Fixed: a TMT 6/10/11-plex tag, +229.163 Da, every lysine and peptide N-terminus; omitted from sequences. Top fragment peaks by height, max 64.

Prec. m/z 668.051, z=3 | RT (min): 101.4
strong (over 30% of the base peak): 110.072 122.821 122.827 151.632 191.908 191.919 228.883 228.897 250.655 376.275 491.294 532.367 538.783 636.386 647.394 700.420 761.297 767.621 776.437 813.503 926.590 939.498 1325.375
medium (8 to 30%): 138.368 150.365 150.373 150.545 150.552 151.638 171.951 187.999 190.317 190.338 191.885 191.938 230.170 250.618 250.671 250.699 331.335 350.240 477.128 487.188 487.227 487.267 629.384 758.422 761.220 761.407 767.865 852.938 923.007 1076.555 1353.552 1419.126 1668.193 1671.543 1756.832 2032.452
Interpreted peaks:
376.275,y1 +K
532.367,y3 +GV
647.394,y4 +D
776.437,y5 +E
939.498,y6 +Y
1076.555,y7 +H
538.783,y7++
629.384,b4
700.420,b5 +A
813.503,b6 +L
926.590,b7 +L
758.422,y5-H2O
110.072,imm. H
230.170,intact tag
Putative peptide: TANIALLHYEDGVK
Confidence: 99%
Mods: only the fixed ones
Elemental formula: C85[13C]8H150N20[15N]2O26
Bond coverage: 9 of 13
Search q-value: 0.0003
Protein: Large ribosomal subunit protein uL2 (rplB, A0A2A5L381)
Organism: Lacticaseibacillus rhamnosus
Precursor neutral mass: 2001.131 Da
Order taken from the database: T1-I4, G12-V13

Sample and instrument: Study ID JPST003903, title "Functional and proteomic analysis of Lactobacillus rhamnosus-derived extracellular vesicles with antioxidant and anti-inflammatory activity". The sample under study is from Lacticaseibacillus rhamnosus. Experimental condition: strain: BS-Pro-8 (KCTC 15876BP); material: bacterial vesicles (extracellular vesicles and cell-derived vesicles, pooled); method: TMT 6-plex, nano-LC C18, Orbitrap Exploris 480; tmt channels: extracellular vesicles and cell-derived vesicles. The digestion used trypsin. Tandem mass spectra were obtained by HCD.